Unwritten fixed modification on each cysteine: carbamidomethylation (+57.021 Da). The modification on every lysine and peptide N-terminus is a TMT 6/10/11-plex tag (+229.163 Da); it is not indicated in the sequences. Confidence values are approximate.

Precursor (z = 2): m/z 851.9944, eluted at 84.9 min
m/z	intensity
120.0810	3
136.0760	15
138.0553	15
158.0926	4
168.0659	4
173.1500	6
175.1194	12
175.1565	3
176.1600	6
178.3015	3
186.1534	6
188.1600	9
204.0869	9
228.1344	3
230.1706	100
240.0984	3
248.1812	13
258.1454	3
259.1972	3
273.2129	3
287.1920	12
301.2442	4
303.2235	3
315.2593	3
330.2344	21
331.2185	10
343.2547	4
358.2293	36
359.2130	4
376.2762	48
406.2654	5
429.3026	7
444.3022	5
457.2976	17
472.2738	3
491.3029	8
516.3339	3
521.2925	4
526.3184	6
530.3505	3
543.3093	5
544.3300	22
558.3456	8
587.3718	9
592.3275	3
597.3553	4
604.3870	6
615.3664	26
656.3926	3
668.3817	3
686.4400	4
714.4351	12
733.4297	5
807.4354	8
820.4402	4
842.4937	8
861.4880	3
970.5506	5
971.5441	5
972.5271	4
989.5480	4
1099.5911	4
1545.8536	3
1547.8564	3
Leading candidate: GAVSAVQQELDK
Confidence: 0.99
Chemical formula: C68[13C]8H129N17[15N]2O24
Monoisotopic mass: 1701.9667 Da
Precursor error: +4.4 ppm
Backbone bonds with an ion: 11 of 11
Protein: Methionine aminopeptidase 2 (Metap2, O08663)
Position in protein: 47-58
Taxon: Mus musculus
Neutral mass: 1701.974 Da
Stretches of unproven order: none
Labelled peaks:
120.0810	3	none
136.0760	15	none
138.0553	15	none
158.0926	4	none
168.0659	4	none
173.1500	6	none
175.1194	12	none
175.1565	3	none
176.1600	6	none
178.3015	3	none
186.1534	6	none
188.1600	9	none
204.0869	9	none
228.1344	3	VQ internal
230.1706	100	tag ion
240.0984	3	none
248.1812	13	none
258.1454	3	AVS internal
259.1972	3	a1
273.2129	3	none
287.1920	12	b1
301.2442	4	none
303.2235	3	none
315.2593	3	none
330.2344	21	a2
331.2185	10	none
343.2547	4	none
358.2293	36	b2
359.2130	4	none
376.2762	48	y1
406.2654	5	none
429.3026	7	a3
444.3022	5	none
457.2976	17	b3
472.2738	3	none
491.3029	8	y2
516.3339	3	a4
521.2925	4	none
526.3184	6	b4-H2O
530.3505	3	none
543.3093	5	none
544.3300	22	b4
558.3456	8	none
587.3718	9	a5
592.3275	3	none
597.3553	4	b5-H2O
604.3870	6	y3
615.3664	26	b5
656.3926	3	none
668.3817	3	none
686.4400	4	a6
714.4351	12	b6
733.4297	5	y4
807.4354	8	none
820.4402	4	none
842.4937	8	b7
861.4880	3	y5
970.5506	5	b8
971.5441	5	y6-H2O
972.5271	4	y6-NH3
989.5480	4	y6
1099.5911	4	b9
1545.8536	3	none
1547.8564	3	none

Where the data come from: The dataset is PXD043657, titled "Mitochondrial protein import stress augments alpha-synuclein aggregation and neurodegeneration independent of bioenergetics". The sample was sourced from Mus musculus. Recorded for this sample: material: spinal cord, Triton X-100 insoluble fraction; extract: 0.5% Triton X-100 insoluble fraction. The peptides result from digestion with trypsin. The instrument in this experiment was Orbitrap Fusion Lumos.